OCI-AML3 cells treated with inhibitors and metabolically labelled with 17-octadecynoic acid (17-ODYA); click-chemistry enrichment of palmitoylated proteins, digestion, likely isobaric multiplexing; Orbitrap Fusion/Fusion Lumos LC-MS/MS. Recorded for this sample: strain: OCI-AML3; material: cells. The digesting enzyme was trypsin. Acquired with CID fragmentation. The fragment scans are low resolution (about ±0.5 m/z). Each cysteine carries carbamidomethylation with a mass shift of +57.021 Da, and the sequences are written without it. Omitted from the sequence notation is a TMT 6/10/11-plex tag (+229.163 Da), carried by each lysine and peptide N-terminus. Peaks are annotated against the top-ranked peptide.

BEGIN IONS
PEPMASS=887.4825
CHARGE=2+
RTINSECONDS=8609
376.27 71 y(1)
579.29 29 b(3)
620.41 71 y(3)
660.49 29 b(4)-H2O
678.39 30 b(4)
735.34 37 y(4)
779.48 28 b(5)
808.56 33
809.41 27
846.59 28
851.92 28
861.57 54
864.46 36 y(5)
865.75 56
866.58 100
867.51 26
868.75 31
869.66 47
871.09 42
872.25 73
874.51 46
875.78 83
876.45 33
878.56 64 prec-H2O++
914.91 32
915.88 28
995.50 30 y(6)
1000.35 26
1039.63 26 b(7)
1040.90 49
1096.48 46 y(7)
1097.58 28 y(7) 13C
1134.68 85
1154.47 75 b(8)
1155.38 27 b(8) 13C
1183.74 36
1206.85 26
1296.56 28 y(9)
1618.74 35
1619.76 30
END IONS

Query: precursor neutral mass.
(m/z − 1.00728) × 2 = 1772.950 Da.

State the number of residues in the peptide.
Length: 11 residues.

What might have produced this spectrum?
TFTVTMEDLMK, 99%